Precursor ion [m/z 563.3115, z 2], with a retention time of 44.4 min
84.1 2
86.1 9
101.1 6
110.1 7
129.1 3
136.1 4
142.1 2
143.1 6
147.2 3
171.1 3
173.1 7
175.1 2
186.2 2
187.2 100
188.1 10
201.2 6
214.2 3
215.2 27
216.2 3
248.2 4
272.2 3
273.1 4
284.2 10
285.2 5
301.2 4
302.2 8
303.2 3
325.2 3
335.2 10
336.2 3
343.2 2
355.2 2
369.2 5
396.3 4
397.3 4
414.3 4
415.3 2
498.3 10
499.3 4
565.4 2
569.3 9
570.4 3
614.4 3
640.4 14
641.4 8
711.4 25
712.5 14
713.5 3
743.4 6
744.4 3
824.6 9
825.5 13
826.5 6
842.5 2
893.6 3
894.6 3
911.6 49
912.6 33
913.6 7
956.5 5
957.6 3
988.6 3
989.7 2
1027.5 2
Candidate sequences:
1. TLSLAAAYSTK - 0.99
Modifications: none
Molecular formula: C50H84N12O17
Calculated mass: 1124.6077 Da
Precursor error: +0.6 ppm
Bond coverage: 9 of 10
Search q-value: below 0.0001
Protein: CRAL/TRIO domain-containing protein (TGME49_297180, S8FEB8)
Position in protein: 376-386
Measured neutral mass: 1124.608 Da
Residues the ladder does not order: T1-L2
Annotation: 86.1: Imm-L/I, 129.1: y1-H2O, 136.1: Imm-Y, 147.2: y1, 187.2: a2, 215.2: b2, 248.2: y2, 284.2: b3-H2O, 302.2: b3, 335.2: y3, 415.3: b4, 498.3: y4, 499.3: y4 13C, 569.3: y5, 570.4: y5 13C, 640.4: y6, 641.4: y6 13C, 711.4: y7, 712.5: y7 13C, 824.6: y8, 893.6: y9-H2O, 911.6: y9, 912.6: y9 13C

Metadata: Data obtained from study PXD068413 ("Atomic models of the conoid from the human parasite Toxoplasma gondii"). Organism: Toxoplasma gondii. Peptides were generated by digestion with trypsin. Instrument | Orbitrap Eclipse. Fragments were measured at unit resolution, so match them within 0.5 m/z.